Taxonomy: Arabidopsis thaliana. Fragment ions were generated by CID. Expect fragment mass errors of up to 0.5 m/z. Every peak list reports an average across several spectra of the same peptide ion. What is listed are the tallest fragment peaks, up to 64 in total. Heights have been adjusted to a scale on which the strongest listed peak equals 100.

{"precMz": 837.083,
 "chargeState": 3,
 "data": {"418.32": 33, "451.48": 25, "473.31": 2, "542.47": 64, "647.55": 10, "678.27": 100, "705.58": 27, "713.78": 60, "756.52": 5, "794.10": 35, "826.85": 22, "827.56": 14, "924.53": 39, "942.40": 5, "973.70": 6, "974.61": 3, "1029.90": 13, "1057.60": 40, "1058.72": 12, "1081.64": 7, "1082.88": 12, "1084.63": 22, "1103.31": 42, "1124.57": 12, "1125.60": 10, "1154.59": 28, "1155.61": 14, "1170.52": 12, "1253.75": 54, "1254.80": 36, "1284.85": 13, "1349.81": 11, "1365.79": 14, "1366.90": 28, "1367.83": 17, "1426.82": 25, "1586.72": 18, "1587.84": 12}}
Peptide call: (+304.21)-YAGC(+57.02)VSDLNAAC(+57.02)PDM(+15.99)LK(+304.21)
Confidence in the match: high, 99%
Mods: an iTRAQ 8-plex tag on the N-terminus, carbamidomethylation on C4, carbamidomethylation on C12, oxidation on M15 and an iTRAQ 8-plex tag on K17; Chemical formula: C92[13C]14H173N27[15N]2O34S3; Backbone bonds with an ion: 11 of 16; From protein: Pathogenesis-related protein 5 (At1g75040, P28493); Residues: 148-164; Order not fixed by the main ion series: Y1-C4, V5-S6, D14-M15
Fragment annotation: 678.27 (b10++), 542.47 (y6++), 713.78 (b11++), 1057.60 (b7+), 924.53 (b6-H2O+), 794.10 (b12++), 1154.59 (y7+), 451.48 (y1+), 1426.82 (b11+), 826.85 (y4+), 1586.72 (b12+), 1155.61 (y7+ 13C), 827.56 (a5+), 1284.85 (b9+), 1029.90 (b16++), 1170.52 (b8+), 1587.84 (b12+ 13C), 1058.72 (b7+ 13C), 973.70 (b15++), 942.40 (b6+), 756.52 (b4+)